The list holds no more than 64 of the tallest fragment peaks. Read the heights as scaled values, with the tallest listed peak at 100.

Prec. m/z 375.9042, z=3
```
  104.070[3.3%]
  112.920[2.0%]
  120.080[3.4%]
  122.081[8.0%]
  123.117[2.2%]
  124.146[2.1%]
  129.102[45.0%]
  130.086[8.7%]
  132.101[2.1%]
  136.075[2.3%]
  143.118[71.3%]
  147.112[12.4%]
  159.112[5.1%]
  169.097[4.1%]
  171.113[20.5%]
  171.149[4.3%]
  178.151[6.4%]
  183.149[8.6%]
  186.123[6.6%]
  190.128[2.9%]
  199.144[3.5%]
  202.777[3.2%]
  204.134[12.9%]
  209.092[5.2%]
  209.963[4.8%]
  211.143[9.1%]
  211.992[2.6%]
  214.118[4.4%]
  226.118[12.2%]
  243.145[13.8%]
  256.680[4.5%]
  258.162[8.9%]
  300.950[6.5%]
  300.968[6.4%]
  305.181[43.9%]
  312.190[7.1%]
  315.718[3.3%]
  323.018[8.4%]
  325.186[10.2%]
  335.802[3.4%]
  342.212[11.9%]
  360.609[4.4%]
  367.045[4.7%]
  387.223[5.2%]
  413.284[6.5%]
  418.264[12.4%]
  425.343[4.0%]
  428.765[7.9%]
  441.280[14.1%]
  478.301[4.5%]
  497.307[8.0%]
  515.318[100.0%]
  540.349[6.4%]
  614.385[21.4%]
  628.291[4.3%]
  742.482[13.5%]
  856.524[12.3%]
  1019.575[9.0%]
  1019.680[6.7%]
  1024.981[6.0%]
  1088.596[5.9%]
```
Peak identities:
y1	147.112
y2	204.134
y3	305.181
y4	418.264
y5	515.318
y5++	258.162
y6	614.385
y7	742.482
y8	856.524
y8++	428.765
y9++	478.301
b2	171.113
y1-H2O	129.102
y1-NH3	130.086
y2-H2O	186.123
y5-H2O	497.307
a2	143.118
internal VV-CO	171.149
internal PL-CO	183.149
internal VV	199.144
internal PL	211.143
internal VN	214.118
internal NK	243.145
internal PLT	312.190
internal VNK	342.212
internal VVNK	441.280
Shortlist:
1. AVVNKVPLTGK	0.99
Modified residues: none
Monoisotopic mass: 1124.6917 Da
Error: -0.9 ppm
Explained intensity: 73%
Source protein: Transmembrane protein 263 (TMEM263, Q8WUH6)
Protein's organism: Homo sapiens
Stretches of unproven order: A1-V2

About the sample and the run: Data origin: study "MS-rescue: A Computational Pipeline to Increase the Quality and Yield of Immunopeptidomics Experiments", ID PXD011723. The specimen is from Homo sapiens. Measurement was carried out with no protease digestion. The peptides were measured on Orbitrap Fusion Lumos.